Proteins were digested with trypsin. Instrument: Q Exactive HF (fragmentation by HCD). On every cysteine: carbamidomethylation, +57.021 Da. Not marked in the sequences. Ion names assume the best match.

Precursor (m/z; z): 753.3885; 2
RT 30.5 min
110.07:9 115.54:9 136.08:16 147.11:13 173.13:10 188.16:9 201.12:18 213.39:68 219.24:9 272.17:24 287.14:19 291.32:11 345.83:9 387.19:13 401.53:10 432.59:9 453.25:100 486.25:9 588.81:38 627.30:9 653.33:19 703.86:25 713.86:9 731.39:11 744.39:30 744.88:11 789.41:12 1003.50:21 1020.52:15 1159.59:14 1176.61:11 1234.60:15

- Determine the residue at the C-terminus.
  Arginine (R)

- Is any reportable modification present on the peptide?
  No.

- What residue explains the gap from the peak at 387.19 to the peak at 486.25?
  It works out to 99.06, which fits valine (V) (residue mass 99.07).

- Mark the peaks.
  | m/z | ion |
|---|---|
| 272.17 | y2 |
| 453.25 | y7++ |
| 1020.52 | y8 |
| 1176.61 | y10 |
| 588.81 | y10++ |
| 653.33 | y11++ |
| 703.86 | y12++ |
| 201.12 | b2 |
| 387.19 | b4 |
| 486.25 | b5 |
| 1234.60 | b11 |
| 789.41 | y6-NH3 |
| 1003.50 | y8-NH3 |
| 1159.59 | y10-NH3 |
| 173.13 | a2 |
| 744.39 | precursor-H2O++ |
| 744.88 | precursor-NH3++ |
| 136.08 | immonium Y |

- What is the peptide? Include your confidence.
  VTEGVDVSQYRPR
Match confidence: very strong
Close rivals: none in contention

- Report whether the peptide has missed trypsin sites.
  No missed sites.

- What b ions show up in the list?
  b2, b4, b5 and b11.

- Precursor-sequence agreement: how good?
  The computed m/z is 753.3890; the error is therefore -0.6 ppm.